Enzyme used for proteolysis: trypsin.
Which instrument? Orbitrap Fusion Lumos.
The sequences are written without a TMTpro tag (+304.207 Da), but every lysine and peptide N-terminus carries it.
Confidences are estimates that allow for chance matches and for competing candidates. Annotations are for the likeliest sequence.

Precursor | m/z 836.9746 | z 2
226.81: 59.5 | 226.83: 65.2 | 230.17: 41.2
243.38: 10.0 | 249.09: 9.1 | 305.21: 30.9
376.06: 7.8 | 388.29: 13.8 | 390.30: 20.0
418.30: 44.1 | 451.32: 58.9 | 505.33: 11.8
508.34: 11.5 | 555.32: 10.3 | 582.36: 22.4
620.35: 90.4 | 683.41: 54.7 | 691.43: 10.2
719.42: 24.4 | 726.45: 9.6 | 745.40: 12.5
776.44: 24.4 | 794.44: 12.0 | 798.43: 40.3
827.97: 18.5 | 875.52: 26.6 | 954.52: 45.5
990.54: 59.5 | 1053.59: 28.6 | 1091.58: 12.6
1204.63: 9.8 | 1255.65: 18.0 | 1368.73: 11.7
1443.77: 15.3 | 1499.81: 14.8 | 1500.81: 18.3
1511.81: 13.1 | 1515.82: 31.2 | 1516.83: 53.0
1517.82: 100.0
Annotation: 305.21 is tag ion, 390.30 is a1, 418.30 is b1, 451.32 is y1, 505.33 is b2, 582.36 is y2, 620.35 is b3, 683.41 is y3, 691.43 is a4, 719.42 is b4, 776.44 is b5, 798.43 is y4, 827.97 is p-18(2+), 875.52 is b6, 954.52 is y6, 990.54 is b7, 1053.59 is y7, 1091.58 is b8, 1204.63 is b9-18, 1255.65 is y9
Best match: LSDVGVDTMK
Certainty: 99%
Calculated monoisotopic mass: 1671.9363 Da
Mass error: -1.0 ppm
Intensity explained: 56%
Bonds covered: 9 of 9
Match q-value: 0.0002
Observed mass: 1671.935 Da
Order taken from the database: none